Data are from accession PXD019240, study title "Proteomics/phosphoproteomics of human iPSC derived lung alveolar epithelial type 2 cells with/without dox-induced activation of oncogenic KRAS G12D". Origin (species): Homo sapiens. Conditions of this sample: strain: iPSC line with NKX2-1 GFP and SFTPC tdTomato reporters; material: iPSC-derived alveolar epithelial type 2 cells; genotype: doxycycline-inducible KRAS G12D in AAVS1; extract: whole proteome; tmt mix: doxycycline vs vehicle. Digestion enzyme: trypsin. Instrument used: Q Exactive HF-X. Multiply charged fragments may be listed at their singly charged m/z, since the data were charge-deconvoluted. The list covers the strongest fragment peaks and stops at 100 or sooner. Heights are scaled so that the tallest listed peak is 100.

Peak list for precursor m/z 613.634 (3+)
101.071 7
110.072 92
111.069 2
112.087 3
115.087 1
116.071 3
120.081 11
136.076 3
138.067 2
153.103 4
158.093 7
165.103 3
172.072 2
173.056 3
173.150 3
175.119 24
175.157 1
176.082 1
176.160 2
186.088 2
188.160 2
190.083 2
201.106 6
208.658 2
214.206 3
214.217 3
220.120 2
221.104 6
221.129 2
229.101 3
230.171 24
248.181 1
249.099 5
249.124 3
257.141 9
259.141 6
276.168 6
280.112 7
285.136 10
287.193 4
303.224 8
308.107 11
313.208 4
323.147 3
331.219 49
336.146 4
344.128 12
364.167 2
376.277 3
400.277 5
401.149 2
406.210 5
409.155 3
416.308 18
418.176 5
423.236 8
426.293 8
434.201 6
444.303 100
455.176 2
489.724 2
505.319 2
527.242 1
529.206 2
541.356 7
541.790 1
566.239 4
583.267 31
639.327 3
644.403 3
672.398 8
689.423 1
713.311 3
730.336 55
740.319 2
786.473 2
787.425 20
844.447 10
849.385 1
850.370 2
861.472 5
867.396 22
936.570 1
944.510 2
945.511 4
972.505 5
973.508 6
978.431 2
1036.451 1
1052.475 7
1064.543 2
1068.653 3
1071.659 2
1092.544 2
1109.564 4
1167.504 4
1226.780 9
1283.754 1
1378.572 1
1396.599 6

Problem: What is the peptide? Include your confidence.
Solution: (tmt)-TIPMDGQHFC(cam)FTR (confident, 99%)

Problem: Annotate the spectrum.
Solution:
175.119  y1
276.168  y2
423.236  y3
583.267  y4
730.336  y5
867.396  y6
434.201  y6^2
1052.475  y8
1167.504  y9
331.219  b1
444.303  b2
541.356  b3
672.398  b4
787.425  b5
844.447  b6
972.505  b7
1109.564  b8
158.093  y1-17
259.141  y2-17
406.210  y3-17
566.239  y4-17
713.311  y5-17
849.385  y6-18
850.370  y6-17
978.431  y7-17
1378.572  y11-17
426.293  b2-18
1092.544  b8-17
303.224  a1
416.308  a2
644.403  a4
944.510  a7
173.056  int. DG
186.088  int. GQ
201.106  int. PM-28
221.129  int. FT-28
229.101  int. PM
249.124  int. FT
257.141  int. HF-28
280.112  int. FC(cam)-28
285.136  int. HF
308.107  int. FC(cam)
323.147  int. GQH
344.128  int. PMD
401.149  int. PMDG
409.155  int. C(cam)FT
455.176  int. FC(cam)F
529.206  int. PMDGQ
101.071  Q immonium
110.072  H immonium
112.087  R-17 immonium
120.081  F immonium
230.171  tag ion

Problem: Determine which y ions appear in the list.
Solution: y1, y2, y3, y4, y5, y6, y8 and y9.

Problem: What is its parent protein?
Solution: Aldehyde dehydrogenase X, mitochondrial (ALDH1B1, P30837), residues 160 to 172.

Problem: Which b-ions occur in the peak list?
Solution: b1, b2, b3, b4, b5, b6, b7 and b8.

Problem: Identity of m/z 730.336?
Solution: m/z 730.336 is labelled y5, which refers to the last 5 residues (FCFTR), charge 1+.